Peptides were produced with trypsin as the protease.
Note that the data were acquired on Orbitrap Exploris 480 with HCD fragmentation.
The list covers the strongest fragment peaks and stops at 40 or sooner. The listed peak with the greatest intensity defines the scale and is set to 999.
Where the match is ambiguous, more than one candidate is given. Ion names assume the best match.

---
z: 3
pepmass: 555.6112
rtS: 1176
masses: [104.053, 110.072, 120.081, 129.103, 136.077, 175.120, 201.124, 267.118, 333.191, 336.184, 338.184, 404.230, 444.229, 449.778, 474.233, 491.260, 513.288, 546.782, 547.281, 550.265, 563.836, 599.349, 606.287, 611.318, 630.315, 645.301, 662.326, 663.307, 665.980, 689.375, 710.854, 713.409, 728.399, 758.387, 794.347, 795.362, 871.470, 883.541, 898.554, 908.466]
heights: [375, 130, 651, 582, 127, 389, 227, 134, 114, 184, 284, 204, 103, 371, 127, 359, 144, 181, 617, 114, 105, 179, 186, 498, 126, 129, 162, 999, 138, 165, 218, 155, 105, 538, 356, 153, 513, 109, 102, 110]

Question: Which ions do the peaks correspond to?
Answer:
* 104.053 = M immonium
* 120.081 = F immonium
* 175.120 = y1
* 333.191 = y3
* 404.230 = y4
* 444.229 = int. PQAF
* 474.233 = y5-NH3
* 491.260 = y5
* 606.287 = y6
* 611.318 = b6
* 645.301 = y7-H2O
* 663.307 = y7
* 758.387 = b7
* 794.347 = y8
* 871.470 = b8

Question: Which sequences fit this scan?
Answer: KGEPQAFLMGN(deam)SATGR
Match probability: 99%

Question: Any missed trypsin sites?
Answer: Yes, 1: after K1.

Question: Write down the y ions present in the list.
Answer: y1, y3, y4, y5, y6, y7 and y8.

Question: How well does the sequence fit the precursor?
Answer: +7.8 ppm, based on a calculated m/z of 555.6069.

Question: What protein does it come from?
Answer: Electron transfer flavoprotein subunit alpha (DEACI_0460, A0A8S0WVS4), residues 88 to 103.